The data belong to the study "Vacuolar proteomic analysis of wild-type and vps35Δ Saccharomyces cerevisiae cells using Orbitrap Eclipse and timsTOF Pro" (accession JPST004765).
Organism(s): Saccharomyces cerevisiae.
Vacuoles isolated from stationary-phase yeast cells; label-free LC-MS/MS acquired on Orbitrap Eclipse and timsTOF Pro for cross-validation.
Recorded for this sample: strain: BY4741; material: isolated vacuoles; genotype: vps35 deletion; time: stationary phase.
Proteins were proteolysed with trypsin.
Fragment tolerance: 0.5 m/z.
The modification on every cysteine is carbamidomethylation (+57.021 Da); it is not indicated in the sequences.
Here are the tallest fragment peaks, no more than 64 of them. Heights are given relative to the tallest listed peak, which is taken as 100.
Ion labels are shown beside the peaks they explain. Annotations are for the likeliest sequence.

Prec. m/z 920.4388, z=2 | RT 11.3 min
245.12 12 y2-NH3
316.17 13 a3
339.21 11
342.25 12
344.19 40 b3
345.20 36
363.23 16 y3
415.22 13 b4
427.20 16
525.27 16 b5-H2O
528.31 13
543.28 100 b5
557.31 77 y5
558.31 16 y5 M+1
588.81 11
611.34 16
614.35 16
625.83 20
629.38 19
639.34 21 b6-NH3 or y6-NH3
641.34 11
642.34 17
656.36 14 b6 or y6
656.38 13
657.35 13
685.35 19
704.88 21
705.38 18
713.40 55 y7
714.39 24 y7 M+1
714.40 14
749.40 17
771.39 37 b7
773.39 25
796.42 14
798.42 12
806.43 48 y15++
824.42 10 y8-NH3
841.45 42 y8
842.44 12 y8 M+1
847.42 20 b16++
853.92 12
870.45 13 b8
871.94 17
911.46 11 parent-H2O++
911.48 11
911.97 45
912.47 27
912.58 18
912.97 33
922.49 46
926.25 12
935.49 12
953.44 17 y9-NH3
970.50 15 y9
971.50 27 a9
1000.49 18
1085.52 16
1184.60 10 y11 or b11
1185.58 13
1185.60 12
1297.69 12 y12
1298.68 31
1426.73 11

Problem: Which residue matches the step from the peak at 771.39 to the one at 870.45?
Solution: Difference 99.06, in line with valine (V) (residue mass 99.07).

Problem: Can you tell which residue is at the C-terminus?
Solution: Lysine, written K.

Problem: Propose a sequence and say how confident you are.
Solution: {"VEDAQLDVEQGVGHTDK": "99%"}